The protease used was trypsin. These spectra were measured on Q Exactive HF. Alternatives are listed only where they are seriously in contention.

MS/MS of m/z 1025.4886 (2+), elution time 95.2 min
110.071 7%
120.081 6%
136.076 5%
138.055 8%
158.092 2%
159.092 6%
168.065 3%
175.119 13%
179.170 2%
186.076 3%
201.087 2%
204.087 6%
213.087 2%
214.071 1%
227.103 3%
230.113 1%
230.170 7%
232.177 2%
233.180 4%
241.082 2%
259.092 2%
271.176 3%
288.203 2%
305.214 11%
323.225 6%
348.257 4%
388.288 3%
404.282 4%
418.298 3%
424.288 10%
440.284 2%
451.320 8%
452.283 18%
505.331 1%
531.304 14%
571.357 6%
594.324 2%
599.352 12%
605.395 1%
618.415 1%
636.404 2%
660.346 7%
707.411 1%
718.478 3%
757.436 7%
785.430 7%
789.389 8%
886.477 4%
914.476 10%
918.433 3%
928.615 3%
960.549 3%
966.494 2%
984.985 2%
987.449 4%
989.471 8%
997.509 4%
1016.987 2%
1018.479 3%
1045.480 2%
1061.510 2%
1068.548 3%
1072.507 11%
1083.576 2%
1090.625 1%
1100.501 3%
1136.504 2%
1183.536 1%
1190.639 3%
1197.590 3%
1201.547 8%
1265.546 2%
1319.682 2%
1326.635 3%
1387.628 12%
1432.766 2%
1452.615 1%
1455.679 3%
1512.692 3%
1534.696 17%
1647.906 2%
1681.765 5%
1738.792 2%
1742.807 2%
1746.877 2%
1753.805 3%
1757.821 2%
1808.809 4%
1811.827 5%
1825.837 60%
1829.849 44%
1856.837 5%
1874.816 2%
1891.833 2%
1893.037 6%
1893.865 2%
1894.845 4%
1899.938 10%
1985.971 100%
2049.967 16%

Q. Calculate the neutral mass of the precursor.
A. 2048.963 Da, from (m/z − 1.00728) × 2.

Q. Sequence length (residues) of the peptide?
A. A total of 13 residues.

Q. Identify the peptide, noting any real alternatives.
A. [TMTpro]-FFWEM[Oxidation]AEEEGWIR (very high, 99%)

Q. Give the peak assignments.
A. b1 at 452.283, y12-CH4SO at 1534.696, precursor at 2049.967, y4 at 531.304, y1 at 175.119, y11-CH4SO at 1387.628, b2 at 599.352, intact tag at 305.214, y9-CH4SO at 1072.507, b4 at 914.476, a1 at 424.288, y10-CH4SO at 1201.547, y6 at 789.389, y8 at 989.471, y5 at 660.346, b3 at 785.430, a3 at 757.436, imm(F) at 120.081, a2 at 571.357, imm(W) at 159.092, a4 at 886.477, b5-CH4SO at 997.509, y2-NH3 at 271.176, b7-CH4SO at 1197.590, b6-CH4SO at 1068.548, b9-CH4SO at 1455.679, b8-CH4SO at 1326.635, y7 at 918.433, b10-CH4SO at 1512.692, b5 at 1061.510, y9 at 1136.504, y2 at 288.203, y10 at 1265.546, y1-NH3 at 158.092

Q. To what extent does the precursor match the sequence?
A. The calculated m/z comes out at 1025.4886, for an error of 0.0 ppm.

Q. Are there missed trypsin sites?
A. No site was missed.